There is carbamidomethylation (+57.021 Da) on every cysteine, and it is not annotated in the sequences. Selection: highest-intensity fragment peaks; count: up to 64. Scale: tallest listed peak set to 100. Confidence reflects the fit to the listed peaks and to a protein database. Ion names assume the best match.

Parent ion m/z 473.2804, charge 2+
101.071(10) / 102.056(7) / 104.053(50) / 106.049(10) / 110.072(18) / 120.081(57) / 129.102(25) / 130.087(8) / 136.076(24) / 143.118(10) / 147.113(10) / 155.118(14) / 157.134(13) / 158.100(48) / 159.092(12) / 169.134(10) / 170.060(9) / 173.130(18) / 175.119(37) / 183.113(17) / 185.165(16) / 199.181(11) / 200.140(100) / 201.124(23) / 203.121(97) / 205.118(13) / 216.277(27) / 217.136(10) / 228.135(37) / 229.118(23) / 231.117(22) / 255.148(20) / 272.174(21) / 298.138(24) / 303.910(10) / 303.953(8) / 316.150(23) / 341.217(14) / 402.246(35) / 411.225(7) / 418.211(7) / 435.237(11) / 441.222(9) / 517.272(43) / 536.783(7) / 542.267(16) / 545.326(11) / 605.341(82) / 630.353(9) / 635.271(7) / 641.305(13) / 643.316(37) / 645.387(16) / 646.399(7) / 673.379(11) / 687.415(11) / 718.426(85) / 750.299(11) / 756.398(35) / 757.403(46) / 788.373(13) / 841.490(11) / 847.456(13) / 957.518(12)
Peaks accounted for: y1 175.119, y2 272.174, y3 435.237, y5 605.341, y6 718.426, b2 228.135, b3 341.217, y2-NH3 255.148, y3-NH3 418.211, a2 200.140, Y immonium 136.076
Peptide call: NLLGLYPR (very strong)
Modifications: none
Molecular formula: C44H72N12O11
Error: +2.0 ppm
Precursor neutral mass: 944.546 Da
Order not fixed by the main ion series: N1-L2, G4-L5
Likely co-fragmented peptide: MVLDSILTTHER (3+, m/z 472.25): b2 231.117, y3 441.222, y4 542.267, y5 643.316, y6 756.398

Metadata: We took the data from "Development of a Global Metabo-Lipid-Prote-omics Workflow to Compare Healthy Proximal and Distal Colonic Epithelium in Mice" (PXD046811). The biological source of the sample is Mus musculus. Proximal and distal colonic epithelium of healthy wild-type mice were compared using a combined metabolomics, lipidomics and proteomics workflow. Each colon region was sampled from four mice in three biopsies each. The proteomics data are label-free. Protein cleavage by trypsin. Peptides were fragmented with HCD and the spectra were recorded on Q Exactive HF-X.